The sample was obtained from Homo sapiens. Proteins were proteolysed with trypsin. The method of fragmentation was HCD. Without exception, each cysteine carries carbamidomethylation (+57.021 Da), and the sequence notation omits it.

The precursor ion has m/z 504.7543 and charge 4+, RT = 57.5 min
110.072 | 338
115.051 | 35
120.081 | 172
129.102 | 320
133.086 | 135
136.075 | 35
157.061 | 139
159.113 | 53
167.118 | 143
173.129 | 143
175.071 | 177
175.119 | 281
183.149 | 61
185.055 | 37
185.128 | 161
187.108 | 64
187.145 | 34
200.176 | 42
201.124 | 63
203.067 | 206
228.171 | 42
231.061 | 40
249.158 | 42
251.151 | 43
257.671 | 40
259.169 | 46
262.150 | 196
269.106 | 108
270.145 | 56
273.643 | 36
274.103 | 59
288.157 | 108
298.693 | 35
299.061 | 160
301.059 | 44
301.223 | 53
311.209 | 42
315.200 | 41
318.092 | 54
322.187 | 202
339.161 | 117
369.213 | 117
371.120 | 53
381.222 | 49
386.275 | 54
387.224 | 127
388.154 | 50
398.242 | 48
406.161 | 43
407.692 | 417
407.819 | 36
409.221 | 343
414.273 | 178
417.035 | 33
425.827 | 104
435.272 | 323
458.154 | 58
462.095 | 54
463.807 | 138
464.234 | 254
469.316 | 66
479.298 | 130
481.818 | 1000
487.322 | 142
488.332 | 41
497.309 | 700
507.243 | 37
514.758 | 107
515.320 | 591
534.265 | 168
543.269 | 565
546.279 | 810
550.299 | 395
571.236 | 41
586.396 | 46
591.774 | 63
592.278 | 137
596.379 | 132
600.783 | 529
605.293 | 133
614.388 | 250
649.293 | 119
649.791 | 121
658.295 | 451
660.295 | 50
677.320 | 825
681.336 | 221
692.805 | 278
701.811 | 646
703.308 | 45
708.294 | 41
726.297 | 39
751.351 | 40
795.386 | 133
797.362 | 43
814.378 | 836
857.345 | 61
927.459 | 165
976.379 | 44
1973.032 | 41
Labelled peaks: 175.119 [y1 +R], 262.150 [y2 +S], 409.221 [y3 +F], 546.279 [y4 +H], 273.643 [y4 2+], 677.320 [y5 +M], 339.161 [y5 2+], 814.378 [y6 +H], 407.692 [y6 2+], 927.459 [y7 +L], 464.234 [y7 2+], 514.758 [y8 2+ +T], 543.269 [y9 2+ +G], 600.783 [y10 2+ +D], 658.295 [y11 2+ +D], 701.811 [y12 2+ +S], 751.351 [y13 2+ +V], 228.171 [b2 +KV], 315.200 [b3 +S], 414.273 [b4 +V], 515.320 [b5 +T], 614.388 [b6 +V], 660.295 [y5-NH3], 534.265 [y9-H2O 2+], 591.774 [y10-H2O 2+], 649.293 [y11-H2O 2+], 692.805 [y12-H2O 2+], 497.309 [b5-H2O], 249.158 [b5-H2O 2+], 596.379 [b6-H2O], 298.693 [b6-H2O 2+], 795.386 [b15-H2O 2+], 200.176 [a2], 386.275 [a4], 487.322 [a5], 586.396 [a6], 159.113 [int. VS-CO], 173.129 [int. VT-CO], 175.071 [int. SD-CO], 185.055 [int. SD-H2O], 187.108 [int. VS], 201.124 [int. VT], 203.067 [int. SD], 231.061 [int. DD], 251.151 [int. LH], 269.106 [int. HM], 270.145 [int. SVT-H2O], 274.103 [int. DGT], 288.157 [int. SVT], 318.092 [int. SDD], 387.224 [int. VSVT], 110.072 [H immonium], 120.081 [F immonium], 649.791 [y11-H2O 2+ M+1]
Ranked matches:
- KVSVTVSDDGTLHMHFSR	0.99
Chemical formula: C86H138N26O28S; Mass error: -0.7 ppm; Matched intensity: 69%; Bonds covered: 16 of 17; Source protein: RNA-binding protein NOB1 (NOB1, Q9ULX3); Protein positions: 295-312; Organism: Homo sapiens; Observed mass: 2014.988 Da; Order taken from the database: K1-V2